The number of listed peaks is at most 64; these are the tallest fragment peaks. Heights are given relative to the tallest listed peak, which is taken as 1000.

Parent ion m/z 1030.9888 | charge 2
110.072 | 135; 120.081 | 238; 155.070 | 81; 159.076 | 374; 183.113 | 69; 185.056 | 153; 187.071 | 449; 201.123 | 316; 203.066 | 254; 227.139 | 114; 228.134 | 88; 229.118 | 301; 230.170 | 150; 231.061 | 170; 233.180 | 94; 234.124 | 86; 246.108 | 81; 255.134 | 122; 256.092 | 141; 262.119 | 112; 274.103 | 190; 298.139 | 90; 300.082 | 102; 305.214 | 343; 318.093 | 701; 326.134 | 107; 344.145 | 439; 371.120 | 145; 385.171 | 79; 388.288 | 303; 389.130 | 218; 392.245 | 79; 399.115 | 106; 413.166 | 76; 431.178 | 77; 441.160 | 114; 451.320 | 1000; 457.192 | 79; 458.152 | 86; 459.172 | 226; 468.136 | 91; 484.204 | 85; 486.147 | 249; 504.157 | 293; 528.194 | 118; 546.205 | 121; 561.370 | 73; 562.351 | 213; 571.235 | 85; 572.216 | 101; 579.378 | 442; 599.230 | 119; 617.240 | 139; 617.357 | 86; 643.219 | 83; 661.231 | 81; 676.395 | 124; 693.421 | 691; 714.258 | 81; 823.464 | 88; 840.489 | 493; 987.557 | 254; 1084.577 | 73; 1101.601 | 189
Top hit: DASDDLDDLNFFNQK[TMTpro] (very strong, 99%)
Molecular formula: C83[13C]7H134N20[15N]2O33 | Mass error: -1.4 ppm | Bonds covered: 11 of 14 | From protein: Eukaryotic translation initiation factor 2 subunit 2 (EIF2S2, P20042) | Residues: 65-79 | Organism: Homo sapiens
Explained peaks: 120.081 -> imm. F, 159.076 -> a2+, 185.056 -> internal SD-H2O, 187.071 -> b2+, 201.123 -> internal DL-CO, 203.066 -> internal SD, 228.134 -> internal LN, 229.118 -> internal DL, 231.061 -> internal DD, 234.124 -> internal NF-CO, 246.108 -> a3+, 256.092 -> b3-H2O+, 262.119 -> internal NF, 274.103 -> b3+, 300.082 -> internal SDD-H2O, 305.214 -> cleaved tag, 318.093 -> internal SDD, 344.145 -> internal DDL, 371.120 -> b4-H2O+, 389.130 -> b4+, 431.178 -> internal SDDL, 451.320 -> y1+, 459.172 -> internal DDLD, 486.147 -> b5-H2O+, 504.157 -> b5+, 561.370 -> y2-H2O+, 562.351 -> y2-NH3+, 579.378 -> y2+, 599.230 -> b6-H2O+, 617.240 -> b6+, 676.395 -> y3-NH3+, 693.421 -> y3+, 714.258 -> b7-H2O+, 823.464 -> y4-NH3+, 840.489 -> y4+, 987.557 -> y5+, 1084.577 -> y6-NH3+, 1101.601 -> y6+

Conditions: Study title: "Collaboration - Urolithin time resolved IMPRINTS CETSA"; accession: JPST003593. Sample source (organism): Homo sapiens. The sample: strain: HEK293; material: cells; fraction: 2. Digestion was done with trypsin. Fragmentation: HCD; instrument: Q Exactive.